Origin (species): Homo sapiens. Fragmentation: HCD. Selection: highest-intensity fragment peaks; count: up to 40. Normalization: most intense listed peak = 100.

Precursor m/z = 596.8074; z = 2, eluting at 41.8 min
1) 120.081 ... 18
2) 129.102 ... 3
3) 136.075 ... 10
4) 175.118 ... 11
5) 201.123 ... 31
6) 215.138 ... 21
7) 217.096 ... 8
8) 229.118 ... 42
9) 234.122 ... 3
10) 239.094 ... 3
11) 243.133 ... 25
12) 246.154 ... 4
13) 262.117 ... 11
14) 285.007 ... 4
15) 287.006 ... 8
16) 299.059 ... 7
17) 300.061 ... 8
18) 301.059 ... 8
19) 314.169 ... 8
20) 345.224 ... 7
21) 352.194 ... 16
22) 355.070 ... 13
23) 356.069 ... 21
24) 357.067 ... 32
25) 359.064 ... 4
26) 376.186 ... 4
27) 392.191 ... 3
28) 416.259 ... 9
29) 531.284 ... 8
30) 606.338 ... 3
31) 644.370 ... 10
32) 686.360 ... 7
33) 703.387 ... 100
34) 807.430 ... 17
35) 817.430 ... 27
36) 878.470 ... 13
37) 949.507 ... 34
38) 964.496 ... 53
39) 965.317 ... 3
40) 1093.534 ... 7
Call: VEFNPNFVAR
Reliability: 99%
Molecular formula: C55H81N15O15; Calculated mass: 1191.6037 Da; Error: -2.9 ppm; Intensity explained: 55%; From protein: Multifunctional methyltransferase subunit TRM112-like protein (TRMT112, Q9UI30); Position in protein: 35-44; Protein's organism: Homo sapiens; Neutral mass: 1191.600 Da; Residues whose order the peaks leave open: N6-F7
Ion assignments:
175.118,y1
246.154,y2
345.224,y3
606.338,y5
703.387,y6
352.194,y6++
817.430,y7
964.496,y8
1093.534,y9
229.118,b2
376.186,b3
686.360,y6-NH3
201.123,a2
234.122,FN-CO internal
262.117,FN internal
120.081,immonium F